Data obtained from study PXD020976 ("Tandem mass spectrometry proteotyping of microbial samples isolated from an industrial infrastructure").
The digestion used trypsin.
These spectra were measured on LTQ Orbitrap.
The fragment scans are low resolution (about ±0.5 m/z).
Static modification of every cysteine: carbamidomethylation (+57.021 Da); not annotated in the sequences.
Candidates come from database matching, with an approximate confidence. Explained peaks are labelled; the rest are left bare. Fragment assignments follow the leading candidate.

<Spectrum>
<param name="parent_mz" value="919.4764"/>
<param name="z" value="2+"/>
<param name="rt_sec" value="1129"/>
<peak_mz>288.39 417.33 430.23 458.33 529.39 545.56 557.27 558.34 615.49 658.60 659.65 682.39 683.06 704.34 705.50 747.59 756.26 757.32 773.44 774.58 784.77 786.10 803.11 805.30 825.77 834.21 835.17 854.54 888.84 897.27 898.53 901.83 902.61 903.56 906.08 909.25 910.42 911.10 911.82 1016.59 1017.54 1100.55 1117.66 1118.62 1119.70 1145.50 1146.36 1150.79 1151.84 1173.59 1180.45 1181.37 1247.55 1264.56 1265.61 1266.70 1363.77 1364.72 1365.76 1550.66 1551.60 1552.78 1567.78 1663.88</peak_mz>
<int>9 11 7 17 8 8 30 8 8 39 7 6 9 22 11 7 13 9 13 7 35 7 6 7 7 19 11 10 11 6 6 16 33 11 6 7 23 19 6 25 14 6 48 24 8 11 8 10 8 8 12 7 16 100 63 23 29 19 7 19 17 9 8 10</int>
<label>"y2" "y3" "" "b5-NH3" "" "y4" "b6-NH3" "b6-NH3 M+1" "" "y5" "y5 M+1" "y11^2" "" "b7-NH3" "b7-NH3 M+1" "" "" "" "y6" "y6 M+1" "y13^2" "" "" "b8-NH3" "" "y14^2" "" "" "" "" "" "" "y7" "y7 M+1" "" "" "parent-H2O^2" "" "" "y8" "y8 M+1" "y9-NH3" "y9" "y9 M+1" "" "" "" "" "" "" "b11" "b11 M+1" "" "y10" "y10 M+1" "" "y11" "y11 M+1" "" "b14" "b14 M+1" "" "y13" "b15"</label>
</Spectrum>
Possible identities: {"GNVGFVFTNEDLKEIR": "99%"}
Elemental formula: C82H128N22O26
Precursor error: +0.7 ppm
Share of listed intensity explained: 71%
Bonds covered: 13 of 15
Measured neutral mass: 1836.938 Da